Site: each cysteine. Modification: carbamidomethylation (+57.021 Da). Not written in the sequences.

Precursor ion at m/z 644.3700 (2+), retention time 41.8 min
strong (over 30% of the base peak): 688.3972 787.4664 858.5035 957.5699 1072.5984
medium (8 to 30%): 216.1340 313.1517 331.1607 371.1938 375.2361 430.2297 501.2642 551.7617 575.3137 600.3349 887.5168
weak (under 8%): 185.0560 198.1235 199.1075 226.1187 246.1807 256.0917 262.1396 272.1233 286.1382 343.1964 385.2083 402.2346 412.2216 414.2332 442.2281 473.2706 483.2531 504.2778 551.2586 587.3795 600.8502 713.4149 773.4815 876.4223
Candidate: SKDVAVIAESIR - confident, 99%
Mods: none
Chemical formula: C55H98N16O19
Monoisotopic mass: 1286.7194 Da
Precursor mass error: +4.7 ppm
Source protein: Adenosine deaminase 2 (ADA2, Q9NZK5)
Protein positions: 295-306
Precursor neutral mass: 1286.725 Da
Peaks accounted for: 198.1235 b2-H2O, 199.1075 b2-NH3, 216.1340 b2, 286.1382 internal DVA, 313.1517 b3-H2O, 331.1607 b3, 343.1964 internal KDV, 375.2361 y3, 385.2083 internal DVAV, 402.2346 a4, 412.2216 b4-H2O, 414.2332 internal KDVA, 430.2297 b4, 473.2706 a5, 483.2531 b5-H2O, 501.2642 b5, 504.2778 y4, 575.3137 y5, 600.3349 b6, 600.8502 y11 2+, 688.3972 y6, 713.4149 b7, 787.4664 y7, 858.5035 y8, 957.5699 y9, 1072.5984 y10

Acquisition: Material from Homo sapiens was analysed. Experimental condition: material: exosomes (extracellular vesicles) from AML blasts; clinical group: acute myeloid leukemia; method: LC-MS/MS, Q Exactive. The digest was prepared with trypsin. The experiment used HCD for fragmentation.